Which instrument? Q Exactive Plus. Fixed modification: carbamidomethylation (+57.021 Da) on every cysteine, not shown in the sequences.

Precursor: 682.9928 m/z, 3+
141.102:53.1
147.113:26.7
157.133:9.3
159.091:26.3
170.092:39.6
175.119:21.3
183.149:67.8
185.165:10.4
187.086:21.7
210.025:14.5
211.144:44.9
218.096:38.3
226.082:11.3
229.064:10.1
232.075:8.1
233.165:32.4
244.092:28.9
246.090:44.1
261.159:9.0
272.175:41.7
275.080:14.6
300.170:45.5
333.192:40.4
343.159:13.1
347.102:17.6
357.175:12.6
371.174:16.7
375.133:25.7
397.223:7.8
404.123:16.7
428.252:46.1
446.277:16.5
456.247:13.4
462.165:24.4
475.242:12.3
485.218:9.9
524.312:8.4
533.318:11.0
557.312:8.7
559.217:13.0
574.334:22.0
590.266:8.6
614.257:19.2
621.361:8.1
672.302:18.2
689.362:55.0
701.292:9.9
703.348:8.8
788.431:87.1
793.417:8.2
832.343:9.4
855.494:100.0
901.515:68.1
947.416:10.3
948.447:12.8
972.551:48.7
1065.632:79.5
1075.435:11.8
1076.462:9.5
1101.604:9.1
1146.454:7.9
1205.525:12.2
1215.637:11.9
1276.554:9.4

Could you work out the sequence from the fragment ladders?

Converting the precursor at m/z 682.9928 (3+) to neutral mass gives 2045.957 Da.

Take water plus a proton (19.018) as the start and read the y series from the C-terminus:
y1 147.113: +128.095 = K
y2 333.192: +186.079 = W
y3 446.277: +113.085 = L/I
y4 574.334: +128.057 = Q
y5 689.362: +115.028 = D
y6 788.431: +99.069 = V
y7 901.515: +113.084 = L/I
y8 972.551: +71.036 = A
y10 1215.637: +243.086 = a gap (could be D + Q, or E + N, or G + W, in either order)
MH+ - last y ion: 831.33 = unidentified residues

b series, read from the N-terminus, beginning at a proton (1.007):
b2 246.090: +245.083 = a gap (could be M + N, in either order)
b3 375.133: +129.043 = E
b4 462.165: +87.032 = S
b5 559.217: +97.052 = P
b6 672.302: +113.085 = L/I
b? 1146.454: +474.152 = unidentified residues

b 672.302 plus y 1215.637 differs from the neutral mass plus two protons by 160.03 = C(+57.02)

Sequence with mass gaps: <245.083>ESPLC<243.086>ALVDQLWK. L stands for leucine or isoleucine, which have the same mass.

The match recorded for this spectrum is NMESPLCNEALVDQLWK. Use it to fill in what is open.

245.083 Da is NM, whose residues add up to 245.083.
243.086 Da is NE, whose residues add up to 243.086.
The peptide's calculated mass is 2045.955 Da.

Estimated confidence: 99%
Peaks accounted for: 147.113 (y1) | 159.091 (W immonium) | 218.096 (a2) | 229.064 (b2-NH3) | 246.090 (b2) | 333.192 (y2) | 343.159 (VDQ internal) | 357.175 (DQL internal) | 371.174 (PLC internal) | 375.133 (b3) | 404.123 (CNE internal) | 446.277 (y3) | 456.247 (LVDQ internal) | 462.165 (b4) | 485.218 (PLCN internal) | 557.312 (y4-NH3) | 559.217 (b5) | 574.334 (y4) | 614.257 (PLCNE internal) | 672.302 (b6) | 689.362 (y5) | 788.431 (y6) | 901.515 (y7) | 972.551 (y8) | 1146.454 (b10) | 1215.637 (y10)